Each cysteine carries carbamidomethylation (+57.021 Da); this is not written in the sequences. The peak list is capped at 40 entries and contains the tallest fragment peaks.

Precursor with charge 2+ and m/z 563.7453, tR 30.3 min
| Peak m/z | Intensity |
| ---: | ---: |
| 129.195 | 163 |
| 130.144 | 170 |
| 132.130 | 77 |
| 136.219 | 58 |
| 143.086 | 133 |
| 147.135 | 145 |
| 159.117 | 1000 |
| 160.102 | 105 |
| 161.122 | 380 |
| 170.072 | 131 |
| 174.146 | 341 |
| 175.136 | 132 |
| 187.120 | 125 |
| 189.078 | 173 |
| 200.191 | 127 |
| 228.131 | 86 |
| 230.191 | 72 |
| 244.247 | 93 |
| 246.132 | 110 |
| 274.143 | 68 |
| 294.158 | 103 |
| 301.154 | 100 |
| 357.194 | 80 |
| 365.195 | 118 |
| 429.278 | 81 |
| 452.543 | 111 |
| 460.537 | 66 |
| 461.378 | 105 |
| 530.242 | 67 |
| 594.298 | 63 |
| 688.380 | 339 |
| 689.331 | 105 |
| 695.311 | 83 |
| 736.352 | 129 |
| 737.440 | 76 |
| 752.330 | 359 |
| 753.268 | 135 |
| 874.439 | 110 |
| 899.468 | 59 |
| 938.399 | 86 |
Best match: TSWGTNDAM[Oxidation]K (prob. 90%)
Mods: oxidation on M9
Elemental formula: C46H71N13O18S
Theoretical neutral mass: 1125.4761 Da
Share of listed intensity explained: 12%
Bonds covered: 5 of 9
Measured neutral mass: 1125.476 Da
Order not shown by the fragments: T1-S2, T5-D7, M9-K10
Ion assignments: {"y7": 752.33, "y3": 365.20, "y2": 294.16, "y8": 938.40, "y6": 695.31}

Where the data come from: Species of origin: Flavobacterium sp. 316. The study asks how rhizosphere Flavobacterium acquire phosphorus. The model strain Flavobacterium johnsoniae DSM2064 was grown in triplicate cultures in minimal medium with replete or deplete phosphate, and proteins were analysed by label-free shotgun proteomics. enzyme=trypsin. Recorded on Orbitrap Fusion ETD.